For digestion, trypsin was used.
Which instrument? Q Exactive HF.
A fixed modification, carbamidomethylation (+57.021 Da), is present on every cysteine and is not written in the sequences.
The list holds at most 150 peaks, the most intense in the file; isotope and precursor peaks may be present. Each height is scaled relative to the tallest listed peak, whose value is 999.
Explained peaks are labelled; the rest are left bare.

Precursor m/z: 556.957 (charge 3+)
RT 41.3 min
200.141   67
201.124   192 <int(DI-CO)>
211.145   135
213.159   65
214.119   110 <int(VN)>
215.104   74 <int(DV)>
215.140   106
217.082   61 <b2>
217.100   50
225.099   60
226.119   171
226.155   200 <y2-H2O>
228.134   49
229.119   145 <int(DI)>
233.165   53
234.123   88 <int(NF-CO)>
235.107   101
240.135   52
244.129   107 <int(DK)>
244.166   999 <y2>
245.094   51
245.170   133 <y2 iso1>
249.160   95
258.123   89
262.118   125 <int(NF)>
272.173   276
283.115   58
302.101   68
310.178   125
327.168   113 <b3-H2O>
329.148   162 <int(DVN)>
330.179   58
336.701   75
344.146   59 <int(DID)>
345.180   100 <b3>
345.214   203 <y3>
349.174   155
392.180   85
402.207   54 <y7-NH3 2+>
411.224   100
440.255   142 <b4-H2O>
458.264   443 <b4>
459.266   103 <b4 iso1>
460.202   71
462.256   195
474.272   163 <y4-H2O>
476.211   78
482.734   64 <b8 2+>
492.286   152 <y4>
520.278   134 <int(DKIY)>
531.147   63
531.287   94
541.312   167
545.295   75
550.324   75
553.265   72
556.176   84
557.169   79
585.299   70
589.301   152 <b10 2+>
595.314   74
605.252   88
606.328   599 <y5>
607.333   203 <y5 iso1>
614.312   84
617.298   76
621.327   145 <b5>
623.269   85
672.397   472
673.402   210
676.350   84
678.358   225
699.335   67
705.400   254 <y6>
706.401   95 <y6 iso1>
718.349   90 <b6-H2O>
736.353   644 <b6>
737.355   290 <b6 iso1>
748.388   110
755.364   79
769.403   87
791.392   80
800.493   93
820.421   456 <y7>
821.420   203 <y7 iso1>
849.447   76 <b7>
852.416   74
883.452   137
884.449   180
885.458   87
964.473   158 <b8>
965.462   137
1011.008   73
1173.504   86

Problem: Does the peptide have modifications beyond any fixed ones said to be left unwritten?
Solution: Modifications to report: none.

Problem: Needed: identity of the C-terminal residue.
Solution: It is lysine (K).

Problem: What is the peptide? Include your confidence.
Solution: TDKIYDIDVNFTPK - 99%

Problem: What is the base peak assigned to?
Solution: The ion y2 accounts for m/z 244.166: the last 2 residues (PK), charge 1+.

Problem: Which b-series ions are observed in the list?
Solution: b2, b3, b4, b5, b6, b7, b8 and b10.

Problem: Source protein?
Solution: MD-2-related lipid-recognition protein-like (LOC113512953, A0A6J1WGM6), residues 54 to 67.